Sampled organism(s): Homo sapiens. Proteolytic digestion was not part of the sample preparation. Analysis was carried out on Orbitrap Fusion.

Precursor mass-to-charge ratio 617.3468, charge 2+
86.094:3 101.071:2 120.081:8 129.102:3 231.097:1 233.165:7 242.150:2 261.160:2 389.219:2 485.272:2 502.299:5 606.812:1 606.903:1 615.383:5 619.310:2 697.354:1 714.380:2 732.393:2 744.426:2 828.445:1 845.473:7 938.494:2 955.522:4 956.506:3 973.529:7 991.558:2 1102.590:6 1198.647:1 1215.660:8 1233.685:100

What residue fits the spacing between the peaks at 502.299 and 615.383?
Gap 113.084: leucine or isoleucine (L/I), residue mass 113.084.

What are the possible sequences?
#1 FLQTEIKNQL: 0.99

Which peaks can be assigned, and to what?
101.07 imm Q | 120.08 imm F | 233.17 a2 | 242.15 y2-H2O | 261.16 b2 | 389.22 b3 | 485.27 y4-NH3 | 502.30 y4 | 615.38 y5 | 619.31 b5 | 714.38 b6-H2O | 732.39 b6 | 744.43 y6 | 828.45 y7-NH3 | 845.47 y7 | 955.52 y8-H2O | 973.53 y8 | 1102.59 b9 | 1233.69 prec

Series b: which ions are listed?
b2, b3, b5, b6 and b9.

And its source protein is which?
DNA (cytosine-5)-methyltransferase 1 (DNMT1, P26358), residues 52 to 61.

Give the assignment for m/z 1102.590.
The peak at m/z 1102.590 belongs to b9, i.e. the first 9 residues (FLQTEIKNQ), charge 1+.

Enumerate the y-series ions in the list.
y4, y5, y6, y7 and y8.